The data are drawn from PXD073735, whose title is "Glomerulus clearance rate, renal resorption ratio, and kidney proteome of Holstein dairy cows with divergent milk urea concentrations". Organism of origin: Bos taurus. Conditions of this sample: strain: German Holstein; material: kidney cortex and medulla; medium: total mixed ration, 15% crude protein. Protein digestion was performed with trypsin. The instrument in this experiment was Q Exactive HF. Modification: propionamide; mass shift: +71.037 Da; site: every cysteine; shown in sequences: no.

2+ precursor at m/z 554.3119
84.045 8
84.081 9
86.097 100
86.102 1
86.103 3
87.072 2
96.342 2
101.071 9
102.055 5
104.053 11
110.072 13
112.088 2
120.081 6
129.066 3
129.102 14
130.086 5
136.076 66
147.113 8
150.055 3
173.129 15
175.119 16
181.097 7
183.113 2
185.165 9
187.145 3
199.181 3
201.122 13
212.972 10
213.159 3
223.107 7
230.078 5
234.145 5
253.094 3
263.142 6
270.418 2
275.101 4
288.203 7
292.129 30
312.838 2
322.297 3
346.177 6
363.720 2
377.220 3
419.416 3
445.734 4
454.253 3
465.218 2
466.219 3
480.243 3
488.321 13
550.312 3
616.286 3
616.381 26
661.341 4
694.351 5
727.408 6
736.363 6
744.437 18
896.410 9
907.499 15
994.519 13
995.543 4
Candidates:
  LSYQQSLLR [99%]
Intensity explained: 62%; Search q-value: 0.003; Measured neutral mass: 1106.609 Da; Order not fixed by the main ion series: L1-S2, S6-L7
Assigned peaks: {"y1": 175.119, "y2": 288.203, "y4": 488.321, "y5": 616.381, "y6": 744.437, "y7": 907.499, "y7 2+": 454.253, "b2": 201.122, "y6-NH3": 727.408, "y6-H2O 2+": 363.720, "b2-H2O": 183.113, "b3-H2O": 346.177, "a2": 173.129, "internal YQ": 292.129, "Imm-Q-NH3": 84.045, "Imm-L/I": 86.097, "Imm-Q": 101.071, "Imm-R-NH3": 112.088, "Imm-Y": 136.076}